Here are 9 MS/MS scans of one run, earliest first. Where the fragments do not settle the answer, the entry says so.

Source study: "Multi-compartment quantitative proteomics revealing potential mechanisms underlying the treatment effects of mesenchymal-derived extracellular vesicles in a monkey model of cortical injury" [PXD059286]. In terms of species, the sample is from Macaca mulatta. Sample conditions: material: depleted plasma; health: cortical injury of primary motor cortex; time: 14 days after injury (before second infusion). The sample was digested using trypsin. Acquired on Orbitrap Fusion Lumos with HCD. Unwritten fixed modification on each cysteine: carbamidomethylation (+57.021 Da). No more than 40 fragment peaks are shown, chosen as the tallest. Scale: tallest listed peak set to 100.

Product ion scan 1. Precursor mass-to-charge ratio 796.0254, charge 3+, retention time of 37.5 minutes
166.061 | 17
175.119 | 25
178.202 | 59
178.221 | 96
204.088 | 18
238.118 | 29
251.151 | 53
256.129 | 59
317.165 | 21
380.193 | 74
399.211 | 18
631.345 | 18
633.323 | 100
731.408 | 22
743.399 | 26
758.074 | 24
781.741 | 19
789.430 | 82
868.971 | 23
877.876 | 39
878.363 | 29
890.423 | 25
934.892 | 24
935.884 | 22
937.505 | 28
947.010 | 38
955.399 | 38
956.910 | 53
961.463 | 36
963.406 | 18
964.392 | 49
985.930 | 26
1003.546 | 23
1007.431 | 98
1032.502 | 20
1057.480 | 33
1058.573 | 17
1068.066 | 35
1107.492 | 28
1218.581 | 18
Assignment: ATTVTGTPCQEWAAQEPHSHR with a sodium ion in place of a proton (+21.982 Da) (unlocalised)
P(correct): 90%
Alternatives: n/a
Fragment assignments: y1 (175.119), b3-18 (256.129), y5^2+ (317.165), y3 (399.211), y5 (633.323), y14^2+ (877.876), y7 (890.423), y16^2+ (956.910), y8 (961.463), y17^2+ (1007.431), y9 (1032.502), y19^2+ (1107.492), y10 (1218.581)

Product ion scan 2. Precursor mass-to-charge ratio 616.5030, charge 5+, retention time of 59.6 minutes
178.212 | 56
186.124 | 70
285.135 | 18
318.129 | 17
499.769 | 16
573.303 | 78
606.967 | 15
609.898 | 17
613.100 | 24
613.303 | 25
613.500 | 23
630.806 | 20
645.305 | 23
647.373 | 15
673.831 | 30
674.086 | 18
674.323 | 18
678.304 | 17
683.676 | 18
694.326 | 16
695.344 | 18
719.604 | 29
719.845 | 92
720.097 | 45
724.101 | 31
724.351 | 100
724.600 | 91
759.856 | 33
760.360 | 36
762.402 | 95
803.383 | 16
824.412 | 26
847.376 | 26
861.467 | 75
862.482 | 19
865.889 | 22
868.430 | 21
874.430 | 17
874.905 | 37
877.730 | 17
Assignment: GKW[+15.9949]ERPFDVEATKEEDFHVDQATTVK
P(correct): 30%
Alternatives: n/a
Fragment assignments: b2 (186.124), y9^2+ (499.769), y10^2+ (573.303), b15^3+ (606.967), parent-17^5+ (613.100), parent-17^5+ isotope (613.303), parent-17^5+ 2nd isotope (613.500), b10^2+ (630.806), b16^3+ (645.305), y6 (647.373), b17^3+ (694.326), y12^2+ (695.344), y13^2+ (759.856), y13^2+ isotope (760.360), y7 (762.402), y8 (861.467), y15^2+ (874.430)

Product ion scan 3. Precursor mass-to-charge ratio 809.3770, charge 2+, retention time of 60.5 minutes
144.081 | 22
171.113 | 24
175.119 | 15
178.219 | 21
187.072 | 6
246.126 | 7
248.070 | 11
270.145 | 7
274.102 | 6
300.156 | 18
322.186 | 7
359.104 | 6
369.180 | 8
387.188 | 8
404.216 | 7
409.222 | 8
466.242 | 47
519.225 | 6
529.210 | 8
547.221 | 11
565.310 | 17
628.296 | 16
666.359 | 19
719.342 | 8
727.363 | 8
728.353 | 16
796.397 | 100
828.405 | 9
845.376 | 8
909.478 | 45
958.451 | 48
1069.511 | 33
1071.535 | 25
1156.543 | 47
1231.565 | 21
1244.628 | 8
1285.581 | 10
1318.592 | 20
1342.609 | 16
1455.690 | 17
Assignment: Q[+0.9840]GISWSPEEIEDAR
P(correct): 60%
Alternatives: n/a
Fragment assignments: y1 (175.119), b2 (187.072), b3 (300.156), b4-18 (369.180), b4 (387.188), y8 (958.451), y10 (1231.565), y11 (1318.592)

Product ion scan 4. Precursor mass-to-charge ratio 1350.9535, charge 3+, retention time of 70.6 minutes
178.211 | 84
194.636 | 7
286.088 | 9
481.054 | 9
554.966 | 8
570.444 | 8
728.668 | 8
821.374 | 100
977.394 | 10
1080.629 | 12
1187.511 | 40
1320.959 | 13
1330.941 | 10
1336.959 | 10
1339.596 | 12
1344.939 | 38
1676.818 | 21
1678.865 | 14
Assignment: GSPVRQCRPNGMWDGETAVCDNGAGHCPNPGISLGAVR with an M+1 precursor
P(correct): 60%
Alternatives: n/a
Fragment assignments: b14^2+ (821.374), y11 (1080.629), b21^2+ (1187.511), parent-17^3+ (1344.939), y17 (1676.818)

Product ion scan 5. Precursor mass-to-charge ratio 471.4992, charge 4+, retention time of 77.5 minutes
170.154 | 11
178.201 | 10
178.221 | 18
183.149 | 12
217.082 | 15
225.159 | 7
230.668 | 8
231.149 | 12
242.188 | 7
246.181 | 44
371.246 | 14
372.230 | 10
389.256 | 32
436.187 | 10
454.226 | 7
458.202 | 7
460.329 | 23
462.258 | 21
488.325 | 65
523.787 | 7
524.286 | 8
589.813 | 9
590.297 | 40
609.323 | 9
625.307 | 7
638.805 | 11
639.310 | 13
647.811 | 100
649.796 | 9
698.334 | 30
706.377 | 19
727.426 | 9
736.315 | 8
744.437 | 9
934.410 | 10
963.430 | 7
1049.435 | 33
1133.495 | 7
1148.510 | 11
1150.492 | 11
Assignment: KLFVTN[+0.9840]GERMPFSEVK
P(correct): 99%
Alternatives: n/a
Modified residues: deamidation on N6; Error: +1.0 ppm; Cleavages seen: 10 of 15
Fragment assignments: int(TN[+0.9840]) (217.082), b2-17 (225.159), b2 (242.188), y2 (246.181), b3-18 (371.246), b3-17 (372.230), b3 (389.256), int(N[+0.9840]GER) (458.202), a4 (460.329), y4 (462.258), b4 (488.325), b9^2+ (523.787), b9^2+ isotope (524.286), y10^2+ (590.297), y5 (609.323), y11-18^2+ (638.805), y11-18^2+ isotope (639.310), y11^2+ (647.811), y12^2+ (698.334), y6 (706.377)

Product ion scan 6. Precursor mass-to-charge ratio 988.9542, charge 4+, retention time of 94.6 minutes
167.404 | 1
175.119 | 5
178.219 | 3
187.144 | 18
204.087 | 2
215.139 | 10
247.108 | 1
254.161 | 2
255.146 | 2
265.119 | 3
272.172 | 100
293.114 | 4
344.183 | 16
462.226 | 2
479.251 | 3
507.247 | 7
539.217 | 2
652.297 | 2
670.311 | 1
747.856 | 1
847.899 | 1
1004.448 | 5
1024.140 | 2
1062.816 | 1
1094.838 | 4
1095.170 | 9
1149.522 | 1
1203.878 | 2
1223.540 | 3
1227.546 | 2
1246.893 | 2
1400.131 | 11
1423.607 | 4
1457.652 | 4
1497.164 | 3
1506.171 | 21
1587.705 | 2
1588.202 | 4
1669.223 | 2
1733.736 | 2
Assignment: TIEYYPN[+0.9840]GGLTKNYCRNPDAEIRPWCYTMDPR with an M+1 precursor
P(correct): 65%
Alternatives: TIEYYPNGGLTKN[+0.9840]YCRNPDAEIRPWCYTMDPR with an M+1 precursor 15%; TIEYYPNGGLTKNYCRN[+0.9840]PDAEIRPWCYTMDPR with an M+1 precursor 10%
Fragment assignments under the best match: y1 (175.119), a2 (187.144), b2 (215.139), int(YT-18) (247.108), y2-18 (254.161), y2-17 (255.146), int(YT) (265.119), y2 (272.172), int(EY) (293.114), b3 (344.183), a4 (479.251), b4 (507.247), int(YYPN[+0.9840]) (539.217), b5-18 (652.297), b5 (670.311), y11^2+ (747.856), y13^2+ (847.899), y25^3+ (1024.140), y27^3+ (1094.838), y27^3+ isotope (1095.170), b30^3+ (1227.546)

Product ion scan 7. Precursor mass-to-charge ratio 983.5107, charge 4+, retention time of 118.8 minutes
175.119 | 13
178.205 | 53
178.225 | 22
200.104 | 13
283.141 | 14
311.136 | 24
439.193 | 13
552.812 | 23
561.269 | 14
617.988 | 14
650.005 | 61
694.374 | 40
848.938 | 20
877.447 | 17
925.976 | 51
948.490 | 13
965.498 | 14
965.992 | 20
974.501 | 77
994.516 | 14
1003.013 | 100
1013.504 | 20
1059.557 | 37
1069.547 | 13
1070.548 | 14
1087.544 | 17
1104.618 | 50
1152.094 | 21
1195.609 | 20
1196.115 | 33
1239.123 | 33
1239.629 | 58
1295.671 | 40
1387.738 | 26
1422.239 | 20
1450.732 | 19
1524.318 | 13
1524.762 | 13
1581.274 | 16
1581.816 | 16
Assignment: QAGAAGSLLNFGPGVLSSGQLGPPGPPN[+0.9840]APDHAALHPFRR with an M+1 precursor
P(correct): 90%
Alternatives: n/a
Modified residues: deamidation on N28; Cleavages seen: 15 of 39
Fragment assignments: y1 (175.119), b2 (200.104), b4-17 (311.136), b6-17 (439.193), y9^2+ (552.812), int(PPGPPN[+0.9840]) (561.269), y18^3+ (650.005), y12^2+ (694.374), y15^2+ (848.938), y16^2+ (877.447), y17^2+ (925.976), y28^3+ (948.490), y18-18^2+ (965.498), y18-17^2+ (965.992), y18^2+ (974.501), y19^2+ (1003.013), b11-17 (1013.504), y20^2+ (1059.557), b12-18 (1069.547), b12-18 isotope (1070.548), b12 (1087.544), y9 (1104.618), y22^2+ (1152.094), y23^2+ (1195.609), y23^2+ isotope (1196.115), y24^2+ (1239.123), y24^2+ isotope (1239.629), y25^2+ (1295.671), y12 (1387.738), y28^2+ (1422.239), y14-18 (1581.816)

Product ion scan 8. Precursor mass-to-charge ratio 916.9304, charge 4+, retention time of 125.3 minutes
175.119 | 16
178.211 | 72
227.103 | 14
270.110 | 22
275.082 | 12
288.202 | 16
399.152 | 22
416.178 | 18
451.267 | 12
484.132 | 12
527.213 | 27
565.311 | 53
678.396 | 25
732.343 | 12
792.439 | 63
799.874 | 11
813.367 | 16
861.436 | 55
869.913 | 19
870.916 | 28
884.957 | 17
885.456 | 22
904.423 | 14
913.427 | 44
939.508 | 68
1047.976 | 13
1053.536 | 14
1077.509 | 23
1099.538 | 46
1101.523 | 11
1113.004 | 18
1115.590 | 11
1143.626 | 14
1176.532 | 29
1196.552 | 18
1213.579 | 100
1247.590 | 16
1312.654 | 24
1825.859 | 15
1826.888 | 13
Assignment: RKFWQDPALCCYLSPGDEQVNCFNINYLR with an M+1 precursor
P(correct): 99%
Alternatives: n/a
Modified residues: only the fixed ones; Cleavages seen: 16 of 28
Fragment assignments: y1 (175.119), int(PGD) (270.110), int(NC) (275.082), y2 (288.202), int(PGDE) (399.152), y3 (451.267), int(CCY) (484.132), int(PGDEQ) (527.213), y4 (565.311), y5 (678.396), y6 (792.439), b12^2+ (813.367), b6 (861.436), b13^2+ (869.913), b14-18^2+ (904.423), b14^2+ (913.427), y7 (939.508), b17^2+ (1047.976), y8 (1099.538), y18^2+ (1101.523), b19^2+ (1176.532), y9-17 (1196.552), y9 (1213.579), y10 (1312.654), b14 (1825.859)

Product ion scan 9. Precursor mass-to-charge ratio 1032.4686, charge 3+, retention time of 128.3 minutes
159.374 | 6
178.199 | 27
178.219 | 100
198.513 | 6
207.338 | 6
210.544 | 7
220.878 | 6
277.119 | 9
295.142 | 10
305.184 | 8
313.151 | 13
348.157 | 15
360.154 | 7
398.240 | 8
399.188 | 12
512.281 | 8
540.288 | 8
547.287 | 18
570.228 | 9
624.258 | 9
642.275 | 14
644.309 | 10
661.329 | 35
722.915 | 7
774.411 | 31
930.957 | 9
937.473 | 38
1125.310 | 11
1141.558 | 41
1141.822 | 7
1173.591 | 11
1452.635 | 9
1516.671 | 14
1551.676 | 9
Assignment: YTTFEYPNTINFSCNTGFYLNGANSAK with an M+1 precursor
P(correct): 85%
Alternatives: n/a
Modified residues: only the fixed ones; Cleavages seen: 8 of 26
Fragment assignments: int(FE) (277.119), int(PNT-18) (295.142), y3 (305.184), int(PNT) (313.151), b3-18 (348.157), y6 (547.287), b5-18 (624.258), b5 (642.275), y7-17 (644.309), y7 (661.329), y8 (774.411), y9 (937.473), y11 (1141.558), y14 (1516.671)